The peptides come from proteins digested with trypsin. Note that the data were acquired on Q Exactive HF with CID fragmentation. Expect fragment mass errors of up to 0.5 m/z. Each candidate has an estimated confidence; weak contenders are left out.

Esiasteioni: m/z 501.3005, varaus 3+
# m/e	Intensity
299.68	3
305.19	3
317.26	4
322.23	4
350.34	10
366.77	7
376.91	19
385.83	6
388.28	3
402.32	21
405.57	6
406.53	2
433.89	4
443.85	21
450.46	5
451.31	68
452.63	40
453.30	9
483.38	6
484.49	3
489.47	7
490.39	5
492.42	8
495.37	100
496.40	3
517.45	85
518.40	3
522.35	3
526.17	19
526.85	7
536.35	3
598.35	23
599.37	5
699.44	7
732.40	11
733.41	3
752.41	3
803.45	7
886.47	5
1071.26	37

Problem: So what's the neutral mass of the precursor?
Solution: Take the m/z, subtract 1.00728, multiply what remains by 3, and you get 1500.880 Da.

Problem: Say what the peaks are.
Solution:
y1 +K[TMTpro]	451.31
y2 +F	598.35
y2++	299.68
y3 +T	699.44
y3++	350.34
y4++ +A	385.83
b3 +[TMTpro]-SGS	536.35
b4++ +P	317.26
b5 +V	732.40
b5++	366.77
b6 +A	803.45
b6++	402.32
b7++ +T	452.63
b8++ +F	526.17
y4-H2O	752.41
y4-H2O++	376.91
b7-H2O	886.47
b7-H2O++	443.85
b8-H2O++	517.45
precursor-H2O+++	495.37
y2 isotope	599.37
b5 isotope	733.41

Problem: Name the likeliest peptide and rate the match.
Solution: [TMTpro]-SGSPVATFK[TMTpro], 0.99

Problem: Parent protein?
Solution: Glutamate-rich WD repeat-containing protein 1 (GRWD1, Q9BQ67), residues 342 to 350.